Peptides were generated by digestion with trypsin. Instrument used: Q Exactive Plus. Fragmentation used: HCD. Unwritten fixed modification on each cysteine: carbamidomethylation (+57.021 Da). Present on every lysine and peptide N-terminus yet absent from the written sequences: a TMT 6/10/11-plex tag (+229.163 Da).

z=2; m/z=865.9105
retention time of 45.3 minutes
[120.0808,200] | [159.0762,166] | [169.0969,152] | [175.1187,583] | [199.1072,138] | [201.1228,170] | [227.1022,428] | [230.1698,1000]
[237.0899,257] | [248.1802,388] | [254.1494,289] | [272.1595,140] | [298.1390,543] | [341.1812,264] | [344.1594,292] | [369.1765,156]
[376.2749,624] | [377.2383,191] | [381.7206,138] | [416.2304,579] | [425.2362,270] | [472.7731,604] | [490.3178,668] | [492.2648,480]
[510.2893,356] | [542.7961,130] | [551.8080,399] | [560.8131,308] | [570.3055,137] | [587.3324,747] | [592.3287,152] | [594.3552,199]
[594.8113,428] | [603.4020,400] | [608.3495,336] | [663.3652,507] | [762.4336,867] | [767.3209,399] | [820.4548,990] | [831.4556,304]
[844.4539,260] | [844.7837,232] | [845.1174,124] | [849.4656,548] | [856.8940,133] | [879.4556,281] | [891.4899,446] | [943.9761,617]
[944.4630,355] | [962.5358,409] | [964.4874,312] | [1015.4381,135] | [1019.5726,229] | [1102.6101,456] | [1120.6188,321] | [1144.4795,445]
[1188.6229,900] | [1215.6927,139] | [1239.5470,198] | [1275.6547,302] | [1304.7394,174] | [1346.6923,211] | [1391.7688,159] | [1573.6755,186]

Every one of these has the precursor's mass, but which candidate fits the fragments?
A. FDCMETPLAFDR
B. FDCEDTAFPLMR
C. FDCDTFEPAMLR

Answer: C
Matched ions (b and y): 4 for A, 5 for B and 9 for C.

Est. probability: 99%
Assigned peaks: 120.0808 (immonium F), 175.1187 (y1), 230.1698 (whole tag), 377.2383 (b1), 492.2648 (b2), 570.3055 (y5-NH3), 587.3324 (y5), 767.3209 (b4), 856.8940 (parent-H2O^2+), 964.4874 (y8), 1015.4381 (b6), 1144.4795 (b7), 1239.5470 (y10)